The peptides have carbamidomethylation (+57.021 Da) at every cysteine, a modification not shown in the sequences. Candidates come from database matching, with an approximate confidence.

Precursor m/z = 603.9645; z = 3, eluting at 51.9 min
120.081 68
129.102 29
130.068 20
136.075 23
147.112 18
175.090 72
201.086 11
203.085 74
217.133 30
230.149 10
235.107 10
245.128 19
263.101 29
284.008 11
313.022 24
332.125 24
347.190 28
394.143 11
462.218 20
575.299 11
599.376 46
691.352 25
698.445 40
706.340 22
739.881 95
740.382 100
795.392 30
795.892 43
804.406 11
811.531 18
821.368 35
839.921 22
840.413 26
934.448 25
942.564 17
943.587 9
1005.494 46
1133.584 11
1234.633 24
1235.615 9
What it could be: {"MAEPFTKALDMLDAEK": "99%"}
Calculated monoisotopic mass: 1808.8689 Da
Error: +1.6 ppm
From protein: Exportin-5 (XPO5, Q9HAV4)
Species: Homo sapiens
Peaks accounted for:
- 120.081: immonium F
- 129.102: y1-H2O
- 130.068: y2-NH3^2
- 147.112: y1
- 175.090: a2
- 201.086: AE internal
- 203.085: b2
- 217.133: PF-CO internal
- 230.149: TK internal
- 245.128: PF internal
- 332.125: b3
- 347.190: y3
- 462.218: y4
- 575.299: y5
- 691.352: y12^2
- 706.340: y6
- 739.881: y13^2
- 740.382: y13^2 M+1
- 795.392: y14-H2O^2
- 795.892: y14-NH3^2
- 804.406: y14^2
- 821.368: y7
- 839.921: y15^2
- 934.448: y8
- 1005.494: y9
- 1133.584: y10
- 1234.633: y11

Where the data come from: The sample comes from Homo sapiens. The protease here was trypsin. The peptide ions were fragmented by HCD.